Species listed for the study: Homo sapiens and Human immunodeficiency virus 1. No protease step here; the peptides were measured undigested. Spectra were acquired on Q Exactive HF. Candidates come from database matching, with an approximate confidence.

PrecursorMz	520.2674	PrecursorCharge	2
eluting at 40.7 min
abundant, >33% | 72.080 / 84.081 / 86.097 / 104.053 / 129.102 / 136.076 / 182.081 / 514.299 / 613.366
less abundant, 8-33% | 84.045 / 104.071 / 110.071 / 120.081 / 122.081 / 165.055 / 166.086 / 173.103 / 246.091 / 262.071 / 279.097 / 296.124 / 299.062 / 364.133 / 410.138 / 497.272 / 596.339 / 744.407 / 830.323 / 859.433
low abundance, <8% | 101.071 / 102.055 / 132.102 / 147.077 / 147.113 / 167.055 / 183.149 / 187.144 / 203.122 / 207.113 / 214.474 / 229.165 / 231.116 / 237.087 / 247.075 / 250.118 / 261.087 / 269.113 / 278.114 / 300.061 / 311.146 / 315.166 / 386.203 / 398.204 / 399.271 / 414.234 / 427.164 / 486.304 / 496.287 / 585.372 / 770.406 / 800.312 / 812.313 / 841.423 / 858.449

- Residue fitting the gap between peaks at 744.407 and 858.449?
  Measured gap 114.042 versus residue mass 114.043: a match to asparagine (N).

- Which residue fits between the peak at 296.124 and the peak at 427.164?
  For a gap of 131.040, the match is methionine (M), with residue mass 131.040.

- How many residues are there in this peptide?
  9 residues long.

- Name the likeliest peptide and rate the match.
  {"KATNVVMNY": 0.99}

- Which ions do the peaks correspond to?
  182.081 [y1]; 296.124 [y2]; 427.164 [y3]; 514.299 [b5]; 613.366 [b6]; 744.407 [b7]; 858.449 [b8]; 278.114 [y2-H2O]; 279.097 [y2-NH3]; 410.138 [y3-NH3]; 398.204 [b4-NH3]; 496.287 [b5-H2O]; 497.272 [b5-NH3]; 596.339 [b6-NH3]; 841.423 [b8-NH3]; 486.304 [a5]; 585.372 [a6]; 203.122 [VM-CO internal]; 231.116 [VM internal]; 246.091 [MN internal]; 315.166 [TNV internal]; 386.203 [ATNV internal]; 414.234 [TNVV internal]; 72.080 [imm(V)]; 84.081 [imm(K-NH3)]; 104.053 [imm(M)]; 136.076 [imm(Y)]

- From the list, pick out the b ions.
  b5, b6, b7 and b8.

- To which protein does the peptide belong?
  Clathrin interactor 1 (CLINT1, Q14677, Homo sapiens), residues 13 to 21.

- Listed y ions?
  y1, y2 and y3.

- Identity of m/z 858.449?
  Identity of m/z 858.449: b8 - the first 8 residues (KATNVVMN), charge 1+.